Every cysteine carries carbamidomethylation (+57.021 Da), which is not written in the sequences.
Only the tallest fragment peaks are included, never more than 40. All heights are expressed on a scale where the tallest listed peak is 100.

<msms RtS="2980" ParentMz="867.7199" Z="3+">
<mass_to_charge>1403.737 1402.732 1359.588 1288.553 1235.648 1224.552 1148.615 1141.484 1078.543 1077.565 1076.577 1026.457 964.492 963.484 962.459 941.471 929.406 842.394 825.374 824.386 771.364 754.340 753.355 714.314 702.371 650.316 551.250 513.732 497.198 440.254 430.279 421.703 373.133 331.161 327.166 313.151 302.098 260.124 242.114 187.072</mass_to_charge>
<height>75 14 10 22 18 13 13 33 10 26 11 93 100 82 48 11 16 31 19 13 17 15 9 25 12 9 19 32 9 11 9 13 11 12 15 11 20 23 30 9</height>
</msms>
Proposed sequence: QANEASGLAVDGEAFDPSQYGM(ox)EAK, probability 90%
Theoretical neutral mass: 2600.1337 Da
Error: +1.6 ppm
Bond coverage: 10 of 24
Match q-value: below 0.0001
Source protein: Small ribosomal subunit protein bS1 (rpsA, Q0RPU6)
Protein positions: 402-426
Ions assigned:
302.10	DGE internal
313.15	PSQ internal
373.13	DGEA internal
497.20	b5-NH3
513.73	y9^2
551.25	y5
650.32	y6-CH4SO
714.31	y6
753.36	b8-H2O
754.34	b8-NH3
771.36	b8
824.39	b9-H2O
825.37	b9-NH3
842.39	b9
929.41	y8
941.47	b10
962.46	y9-CH4SO
1026.46	y9
1141.48	y10
1224.55	b13-H2O
1288.55	y11
1359.59	y12
Apparently also in the isolation window: STAAPASALPSYADALAR, charge 2, m/z 866.95; its peaks: b3 260.12, b4 331.16, y4 430.28, y9 963.48, y10 1076.58, y14 1402.73

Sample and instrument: Species sampled: Frankia alni ACN14a. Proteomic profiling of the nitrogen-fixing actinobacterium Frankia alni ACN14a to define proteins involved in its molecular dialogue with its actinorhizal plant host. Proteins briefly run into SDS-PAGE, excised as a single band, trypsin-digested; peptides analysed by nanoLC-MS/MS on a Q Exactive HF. Experimental condition: strain: ACN14a. Cleaved with trypsin.